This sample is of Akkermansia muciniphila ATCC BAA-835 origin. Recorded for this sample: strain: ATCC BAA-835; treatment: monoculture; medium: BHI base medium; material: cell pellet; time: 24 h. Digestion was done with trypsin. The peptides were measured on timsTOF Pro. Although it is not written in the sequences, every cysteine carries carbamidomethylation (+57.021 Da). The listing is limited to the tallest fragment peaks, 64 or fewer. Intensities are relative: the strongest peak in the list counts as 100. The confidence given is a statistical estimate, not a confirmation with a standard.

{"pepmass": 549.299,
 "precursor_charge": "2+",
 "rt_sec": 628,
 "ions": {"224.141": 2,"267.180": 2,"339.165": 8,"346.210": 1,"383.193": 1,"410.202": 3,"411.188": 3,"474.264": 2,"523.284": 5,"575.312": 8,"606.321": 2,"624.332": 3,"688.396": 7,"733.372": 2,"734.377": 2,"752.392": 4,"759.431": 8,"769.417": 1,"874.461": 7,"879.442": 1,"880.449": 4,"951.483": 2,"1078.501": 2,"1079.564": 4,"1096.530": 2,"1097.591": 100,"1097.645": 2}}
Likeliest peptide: [-17.0265]-QLNALTQQAK, 99%
Chemical formula: C47H80N14O16
Theoretical neutral mass: 1096.5877 Da
Explained intensity: 85%
Backbone bonds with an ion: 7 of 9
Organism: Akkermansia muciniphila
Residues the ladder does not order: Q1-N3
Fragment ions: 346.21 y3, 474.26 y4, 575.31 y5, 688.40 y6, 759.43 y7, 339.17 b3, 410.20 b4, 523.28 b5, 624.33 b6, 752.39 b7, 880.45 b8, 951.48 b9, 606.32 b6-H2O, 734.38 b7-H2O, 1097.59 parent